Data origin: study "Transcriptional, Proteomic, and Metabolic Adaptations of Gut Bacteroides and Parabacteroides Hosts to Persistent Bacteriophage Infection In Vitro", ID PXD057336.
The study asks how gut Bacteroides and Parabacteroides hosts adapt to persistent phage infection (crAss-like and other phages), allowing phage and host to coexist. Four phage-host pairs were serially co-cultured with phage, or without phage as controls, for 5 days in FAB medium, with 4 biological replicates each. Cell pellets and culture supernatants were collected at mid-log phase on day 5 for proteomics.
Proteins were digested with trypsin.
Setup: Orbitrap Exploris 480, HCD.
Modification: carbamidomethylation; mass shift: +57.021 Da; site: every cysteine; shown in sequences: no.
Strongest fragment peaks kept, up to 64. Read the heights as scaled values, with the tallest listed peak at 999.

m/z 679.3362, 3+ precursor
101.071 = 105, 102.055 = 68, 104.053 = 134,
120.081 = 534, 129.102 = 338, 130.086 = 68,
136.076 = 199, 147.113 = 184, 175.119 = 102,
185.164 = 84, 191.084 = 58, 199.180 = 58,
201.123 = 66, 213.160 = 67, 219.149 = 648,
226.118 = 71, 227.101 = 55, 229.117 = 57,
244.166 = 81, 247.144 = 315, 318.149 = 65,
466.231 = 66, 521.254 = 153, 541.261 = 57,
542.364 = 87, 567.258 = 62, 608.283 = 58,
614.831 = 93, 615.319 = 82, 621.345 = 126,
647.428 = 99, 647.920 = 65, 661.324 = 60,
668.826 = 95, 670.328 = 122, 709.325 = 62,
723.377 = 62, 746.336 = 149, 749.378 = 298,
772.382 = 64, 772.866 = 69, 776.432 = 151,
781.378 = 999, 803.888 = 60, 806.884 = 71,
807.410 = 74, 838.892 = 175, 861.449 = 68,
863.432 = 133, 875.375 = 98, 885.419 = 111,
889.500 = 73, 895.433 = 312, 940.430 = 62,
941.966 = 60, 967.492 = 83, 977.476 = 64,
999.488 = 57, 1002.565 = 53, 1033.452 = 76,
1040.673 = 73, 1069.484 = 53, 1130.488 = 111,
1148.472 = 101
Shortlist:
* FVLDPQGNM[+15.9949]EKENLMVR (0.85)
* FVLDPQGNMEKENLM[+15.9949]VR (0.05)
PTMs: oxidation on M9
Elemental formula: C87H142N24O28S2
Calculated mass: 2034.9867 Da
Precursor error: +0.0 ppm
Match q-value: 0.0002
Order taken from the database: F1-V2, P5-Q6, G7-E10, K11-V16
Peak identities (first sequence):
- y13++, 781.378
- a2, 219.149
- imm. F, 120.081
- b2, 247.144
- y15++, 895.433
- y13-CH4SO++, 749.378
- y14++, 838.892
- imm. M, 104.053
- y15-CH4SO++, 863.432
- b10-NH3, 1130.488
- imm. Q, 101.071
- y1, 175.119
- y11++, 668.826
- int(VL-CO), 185.164
- y7, 889.500
- int(PQ), 226.118
- y13-NH3++, 772.866
- imm. E, 102.055
- int(VL), 213.160
- int(LD-CO), 201.123
- y13-H2O++, 772.382
- int(LD), 229.117